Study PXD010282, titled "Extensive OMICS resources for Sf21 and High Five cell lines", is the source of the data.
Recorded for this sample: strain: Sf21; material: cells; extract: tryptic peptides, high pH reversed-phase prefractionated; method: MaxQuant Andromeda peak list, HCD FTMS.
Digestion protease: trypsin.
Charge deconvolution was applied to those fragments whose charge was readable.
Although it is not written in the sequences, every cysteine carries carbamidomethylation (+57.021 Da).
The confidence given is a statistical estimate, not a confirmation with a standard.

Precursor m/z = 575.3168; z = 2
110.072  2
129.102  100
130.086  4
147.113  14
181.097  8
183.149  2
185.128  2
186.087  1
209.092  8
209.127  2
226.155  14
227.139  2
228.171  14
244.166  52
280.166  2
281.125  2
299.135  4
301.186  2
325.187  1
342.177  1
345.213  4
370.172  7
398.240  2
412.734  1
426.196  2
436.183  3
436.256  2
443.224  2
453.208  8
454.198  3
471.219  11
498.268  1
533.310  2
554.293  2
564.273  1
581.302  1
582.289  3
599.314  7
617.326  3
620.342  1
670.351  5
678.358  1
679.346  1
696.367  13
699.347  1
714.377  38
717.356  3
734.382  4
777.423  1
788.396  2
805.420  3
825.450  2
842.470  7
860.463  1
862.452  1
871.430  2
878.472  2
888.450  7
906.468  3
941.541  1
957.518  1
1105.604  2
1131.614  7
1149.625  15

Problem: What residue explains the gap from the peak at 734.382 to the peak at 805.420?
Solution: The interval measures 71.038 and matches alanine (A), residue mass 71.037.

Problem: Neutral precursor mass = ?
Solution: 1148.619 Da, found by subtracting 1.00728 from the m/z and multiplying the difference by 2.

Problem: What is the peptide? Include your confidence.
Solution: (pyro)-QPVKPSNATPK
Posterior probability: 0.99
Also possible: none found

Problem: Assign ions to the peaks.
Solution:
147.113: y1
244.166: y2
345.213: y3
617.326: y6
714.377: y7
842.470: y8
941.541: y9
209.092: b2
436.256: b4
533.310: b5
620.342: b6
734.382: b7
805.420: b8
906.468: b9
129.102: y1-H2O
130.086: y1-NH3
226.155: y2-H2O
227.139: y2-NH3
398.240: y4-H2O
599.314: y6-H2O
696.367: y7-H2O
825.450: y8-NH3
412.734: y8-H2O^2
717.356: b7-NH3
788.396: b8-NH3
888.450: b9-H2O
181.097: a2
280.166: a3
777.423: a8
878.472: a9
1149.625: p
186.087: internal NA
228.171: internal VK
281.125: internal PSN-H2O
299.135: internal PSN
370.172: internal PSNA
471.219: internal PSNAT

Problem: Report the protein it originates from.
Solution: Nucleolar protein dao-5 isoform X1 (LOC118281650, A0A9R0DKC0, Spodoptera frugiperda), residues 143 to 153.

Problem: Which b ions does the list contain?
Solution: b2, b4, b5, b6, b7, b8 and b9.

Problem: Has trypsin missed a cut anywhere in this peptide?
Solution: No site was missed.

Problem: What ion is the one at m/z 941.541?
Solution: m/z: 941.541 | Ion: y9 | Description: the last 9 residues (VKPSNATPK), charge 1+